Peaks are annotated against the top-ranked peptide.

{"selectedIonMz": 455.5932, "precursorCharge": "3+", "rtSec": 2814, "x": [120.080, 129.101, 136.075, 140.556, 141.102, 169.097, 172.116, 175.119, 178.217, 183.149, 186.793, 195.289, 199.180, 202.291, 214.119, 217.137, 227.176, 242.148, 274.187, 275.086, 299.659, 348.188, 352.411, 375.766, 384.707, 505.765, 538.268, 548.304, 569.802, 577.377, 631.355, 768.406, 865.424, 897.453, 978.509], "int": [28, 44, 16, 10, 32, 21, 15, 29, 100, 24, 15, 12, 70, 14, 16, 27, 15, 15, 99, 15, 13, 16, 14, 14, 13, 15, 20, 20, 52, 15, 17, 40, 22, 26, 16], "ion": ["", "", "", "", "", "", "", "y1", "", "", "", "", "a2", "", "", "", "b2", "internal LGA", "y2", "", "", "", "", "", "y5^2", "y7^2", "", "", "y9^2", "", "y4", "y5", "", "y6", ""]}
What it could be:
* LLGALEHK[GG]DVR (0.99)
Mods: a diglycine remnant of ubiquitin on K8
Chemical formula: C59H101N19O18
Calculated monoisotopic mass: 1363.7572 Da
Share of listed intensity explained: 42%
Bonds covered: 7 of 10
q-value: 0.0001
Source protein: Phosphatidylinositol N-acetylglucosaminyltransferase subunit A (PIGA, P37287)
Precursor neutral mass: 1363.758 Da
Residues whose order the peaks leave open: G3-A4, K8-D9

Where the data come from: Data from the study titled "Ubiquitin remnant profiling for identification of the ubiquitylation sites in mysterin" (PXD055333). The biological source of the sample is Homo sapiens. Sample conditions: strain: HEK293T; material: cells; genotype: mysterin RZ finger mutant (H4509A) overexpression; extract: K-ε-GG ubiquitin remnant peptide enrichment. Enzyme: trypsin. Spectra were recorded on Orbitrap Fusion Lumos using HCD fragmentation.